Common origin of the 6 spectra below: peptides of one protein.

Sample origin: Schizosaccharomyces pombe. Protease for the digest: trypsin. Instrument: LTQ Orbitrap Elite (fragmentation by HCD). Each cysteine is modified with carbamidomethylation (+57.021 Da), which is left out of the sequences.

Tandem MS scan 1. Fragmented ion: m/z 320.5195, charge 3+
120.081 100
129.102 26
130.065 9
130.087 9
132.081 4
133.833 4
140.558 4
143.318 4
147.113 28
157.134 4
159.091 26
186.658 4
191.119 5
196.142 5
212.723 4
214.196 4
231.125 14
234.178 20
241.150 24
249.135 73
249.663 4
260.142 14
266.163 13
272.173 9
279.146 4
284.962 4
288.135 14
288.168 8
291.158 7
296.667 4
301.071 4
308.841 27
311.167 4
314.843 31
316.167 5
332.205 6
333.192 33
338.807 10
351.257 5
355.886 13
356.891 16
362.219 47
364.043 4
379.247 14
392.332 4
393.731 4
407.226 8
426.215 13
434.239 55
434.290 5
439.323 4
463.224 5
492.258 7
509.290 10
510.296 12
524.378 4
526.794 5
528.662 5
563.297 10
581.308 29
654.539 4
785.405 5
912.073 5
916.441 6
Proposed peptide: KHIFTWK (secure, 98%)
Fragment annotation:
* 147.113 = y1
* 333.192 = y2
* 434.239 = y3
* 581.308 = y4
* 291.158 = y4^2
* 266.163 = b2
* 379.247 = b3
* 407.226 = b6^2
* 129.102 = y1-H2O
* 130.087 = y1-NH3
* 316.167 = y2-NH3
* 563.297 = y4-H2O
* 249.135 = b2-NH3
* 362.219 = b3-NH3
* 509.290 = b4-NH3
* 314.843 = prec-NH3^3
* 260.142 = internal TW-CO
* 288.135 = internal TW
* 120.081 = imm. F
* 159.091 = imm. W

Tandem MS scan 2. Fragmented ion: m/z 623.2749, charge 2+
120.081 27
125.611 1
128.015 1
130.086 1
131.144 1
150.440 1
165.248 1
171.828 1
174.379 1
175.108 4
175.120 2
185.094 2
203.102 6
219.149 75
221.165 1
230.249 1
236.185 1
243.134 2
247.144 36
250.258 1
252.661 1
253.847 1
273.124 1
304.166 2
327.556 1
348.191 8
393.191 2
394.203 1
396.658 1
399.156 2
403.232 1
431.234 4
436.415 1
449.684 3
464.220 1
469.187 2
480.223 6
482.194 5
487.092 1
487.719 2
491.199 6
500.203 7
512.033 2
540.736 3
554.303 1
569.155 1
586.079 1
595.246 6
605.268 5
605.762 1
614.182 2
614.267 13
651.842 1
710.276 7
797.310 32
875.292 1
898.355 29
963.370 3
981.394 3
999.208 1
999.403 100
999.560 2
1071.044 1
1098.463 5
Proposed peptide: FVTTSDDSSMR (secure, 99%)
Fragment annotation:
* 175.120 = y1
* 393.191 = y3
* 480.223 = y4
* 595.246 = y5
* 710.276 = y6
* 797.310 = y7
* 399.156 = y7^2
* 898.355 = y8
* 449.684 = y8^2
* 999.403 = y9
* 500.203 = y9^2
* 1098.463 = y10
* 247.144 = b2
* 348.191 = b3
* 981.394 = y9-H2O
* 491.199 = y9-H2O^2
* 540.736 = y10-H2O^2
* 431.234 = b4-H2O
* 219.149 = a2
* 614.267 = prec-H2O^2
* 175.108 = internal TT-CO
* 185.094 = internal TT-H2O
* 203.102 = internal TT
* 120.081 = imm. F

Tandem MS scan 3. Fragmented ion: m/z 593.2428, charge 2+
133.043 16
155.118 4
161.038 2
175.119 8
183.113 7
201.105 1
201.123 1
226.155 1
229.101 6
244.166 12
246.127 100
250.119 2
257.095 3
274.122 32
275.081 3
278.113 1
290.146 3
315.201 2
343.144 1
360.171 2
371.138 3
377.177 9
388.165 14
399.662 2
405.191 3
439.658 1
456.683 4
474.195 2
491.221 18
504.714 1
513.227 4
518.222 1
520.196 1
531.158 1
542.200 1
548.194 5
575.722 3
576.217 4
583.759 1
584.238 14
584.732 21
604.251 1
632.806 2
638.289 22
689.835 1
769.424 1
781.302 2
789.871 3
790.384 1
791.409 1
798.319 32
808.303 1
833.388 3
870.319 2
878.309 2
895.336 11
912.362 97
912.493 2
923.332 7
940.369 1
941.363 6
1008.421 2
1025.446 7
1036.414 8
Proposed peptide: CLNCFNSDR (secure, 99%)
Fragment annotation:
* 175.119 = y1
* 290.146 = y2
* 377.177 = y3
* 491.221 = y4
* 638.289 = y5
* 798.319 = y6
* 399.662 = y6^2
* 912.362 = y7
* 456.683 = y7^2
* 1025.446 = y8
* 513.227 = y8^2
* 274.122 = b2
* 388.165 = b3
* 548.194 = b4
* 474.195 = y4-NH3
* 895.336 = y7-NH3
* 1008.421 = y8-NH3
* 504.714 = y8-NH3^2
* 371.138 = b3-NH3
* 133.043 = a1
* 246.127 = a2
* 360.171 = a3
* 584.238 = prec-H2O^2
* 584.732 = prec-NH3^2
* 275.081 = internal NC

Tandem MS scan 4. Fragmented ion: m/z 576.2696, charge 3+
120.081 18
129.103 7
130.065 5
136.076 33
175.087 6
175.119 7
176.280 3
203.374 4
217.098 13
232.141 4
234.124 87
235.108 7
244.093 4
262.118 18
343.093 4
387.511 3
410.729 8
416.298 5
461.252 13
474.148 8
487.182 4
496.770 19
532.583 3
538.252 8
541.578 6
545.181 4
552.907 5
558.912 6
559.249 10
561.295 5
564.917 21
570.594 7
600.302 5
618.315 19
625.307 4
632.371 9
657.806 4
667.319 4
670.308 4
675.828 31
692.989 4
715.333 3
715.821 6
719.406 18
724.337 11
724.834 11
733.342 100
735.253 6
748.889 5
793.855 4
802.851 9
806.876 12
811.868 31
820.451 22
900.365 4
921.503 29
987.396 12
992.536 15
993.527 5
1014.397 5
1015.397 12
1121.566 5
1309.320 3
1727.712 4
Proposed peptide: NFDDNEATTSTDLKR (secure, 99%)
Fragment annotation:
* 175.119 = y1
* 416.298 = y3
* 632.371 = y5
* 719.406 = y6
* 820.451 = y7
* 410.729 = y7^2
* 921.503 = y8
* 461.252 = y8^2
* 992.536 = y9
* 496.770 = y9^2
* 561.295 = y10^2
* 618.315 = y11^2
* 675.828 = y12^2
* 733.342 = y13^2
* 806.876 = y14^2
* 538.252 = y14^3
* 262.118 = b2
* 735.253 = b6
* 667.319 = y12-NH3^2
* 724.337 = y13-H2O^2
* 724.834 = y13-NH3^2
* 234.124 = a2
* 570.594 = prec-NH3^3
* 244.093 = internal NE
* 474.148 = internal DDNE
* 120.081 = imm. F

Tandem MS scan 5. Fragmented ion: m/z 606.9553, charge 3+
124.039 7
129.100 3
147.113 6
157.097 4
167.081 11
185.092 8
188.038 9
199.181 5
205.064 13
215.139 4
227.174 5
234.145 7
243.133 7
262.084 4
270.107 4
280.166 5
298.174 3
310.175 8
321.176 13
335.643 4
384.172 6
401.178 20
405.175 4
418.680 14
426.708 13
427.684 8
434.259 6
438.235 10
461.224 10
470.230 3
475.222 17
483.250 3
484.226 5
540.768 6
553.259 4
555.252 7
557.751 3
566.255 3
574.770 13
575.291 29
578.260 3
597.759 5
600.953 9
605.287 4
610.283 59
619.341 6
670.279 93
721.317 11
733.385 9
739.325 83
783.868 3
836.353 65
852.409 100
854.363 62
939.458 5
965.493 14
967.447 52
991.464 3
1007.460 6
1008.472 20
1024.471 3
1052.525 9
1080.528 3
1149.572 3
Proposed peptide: REDPGDPSILEGDGAYK (secure, 99%)
Fragment annotation:
* 147.113 = y1
* 310.175 = y2
* 438.235 = y4
* 553.259 = y5
* 610.283 = y6
* 739.325 = y7
* 852.409 = y8
* 426.708 = y8^2
* 965.493 = y9
* 483.250 = y9^2
* 1052.525 = y10
* 1149.572 = y11
* 575.291 = y11^2
* 401.178 = b3
* 555.252 = b5
* 670.279 = b6
* 335.643 = b6^2
* 384.172 = b7^2
* 854.363 = b8
* 427.684 = b8^2
* 967.447 = b9
* 484.226 = b9^2
* 1080.528 = b10
* 540.768 = b10^2
* 605.287 = b11^2
* 129.100 = y1-H2O
* 721.317 = y7-H2O
* 836.353 = b8-H2O
* 418.680 = b8-H2O^2
* 475.222 = b9-H2O^2
* 939.458 = a9
* 600.953 = prec-H2O^3
* 157.097 = internal PS-CO
* 167.081 = internal PS-H2O
* 185.092 = internal PS
* 199.181 = internal IL-CO
* 215.139 = internal LE-CO
* 227.174 = internal IL
* 243.133 = internal LE
* 270.107 = internal DPG
* 280.166 = internal PSI-H2O
* 298.174 = internal PSI

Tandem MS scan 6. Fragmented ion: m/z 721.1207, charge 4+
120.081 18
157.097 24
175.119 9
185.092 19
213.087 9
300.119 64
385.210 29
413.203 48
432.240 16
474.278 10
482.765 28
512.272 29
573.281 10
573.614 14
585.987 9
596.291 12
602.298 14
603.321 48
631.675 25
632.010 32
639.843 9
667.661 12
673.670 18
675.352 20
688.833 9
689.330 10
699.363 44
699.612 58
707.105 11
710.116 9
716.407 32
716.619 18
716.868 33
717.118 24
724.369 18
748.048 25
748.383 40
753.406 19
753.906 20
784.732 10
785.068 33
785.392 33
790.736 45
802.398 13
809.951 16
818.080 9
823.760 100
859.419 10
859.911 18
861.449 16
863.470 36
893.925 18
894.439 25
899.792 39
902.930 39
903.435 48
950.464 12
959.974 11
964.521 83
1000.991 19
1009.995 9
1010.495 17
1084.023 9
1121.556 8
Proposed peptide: SPDIVQAYDHHLGGINSITFLENGKR (secure, 99%)
Fragment annotation:
* 175.119 = y1
* 474.278 = y4
* 603.321 = y5
* 716.407 = y6
* 863.470 = y7
* 432.240 = y7^2
* 964.521 = y8
* 482.765 = y8^2
* 639.843 = y11^2
* 753.406 = y14^2
* 809.951 = y15^2
* 585.987 = y16^3
* 631.675 = y17^3
* 724.369 = y19^3
* 748.048 = y20^3
* 790.736 = y21^3
* 823.760 = y22^3
* 861.449 = y23^3
* 899.792 = y24^3
* 699.363 = y25^4
* 185.092 = b2
* 300.119 = b3
* 413.203 = b4
* 512.272 = b5
* 688.833 = b12^2
* 802.398 = b15^2
* 859.419 = b16^2
* 573.281 = b16^3
* 902.930 = b17^2
* 602.298 = b17^3
* 1009.995 = b19^2
* 673.670 = b19^3
* 893.925 = b17-H2O^2
* 950.464 = b18-H2O^2
* 1000.991 = b19-H2O^2
* 157.097 = a2
* 385.210 = a4
* 716.619 = prec-H2O^4
* 716.868 = prec-NH3^4
* 213.087 = internal PD
* 120.081 = imm. F
* 573.614 = b16^3+i
* 632.010 = y17^3+i
* 689.330 = b12^2+i
* 699.612 = y25^4+i
* 717.118 = prec-NH3^4+i
* 748.383 = y20^3+i
* 753.906 = y14^2+i
* 903.435 = b17^2+i
* 1010.495 = b19^2+i

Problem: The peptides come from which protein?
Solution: Pre-mRNA-processing factor 17 (prp17, O43071).

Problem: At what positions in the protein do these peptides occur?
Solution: NFDDNEATTSTDLKR (115-129), REDPGDPSILEGDGAYK (138-154), KHIFTWK (257-263), CLNCFNSDR (344-352), SPDIVQAYDHHLGGINSITFLENGKR (385-410), FVTTSDDSSMR (411-421).

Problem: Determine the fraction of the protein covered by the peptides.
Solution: 85 of the 558 residues, or 15%.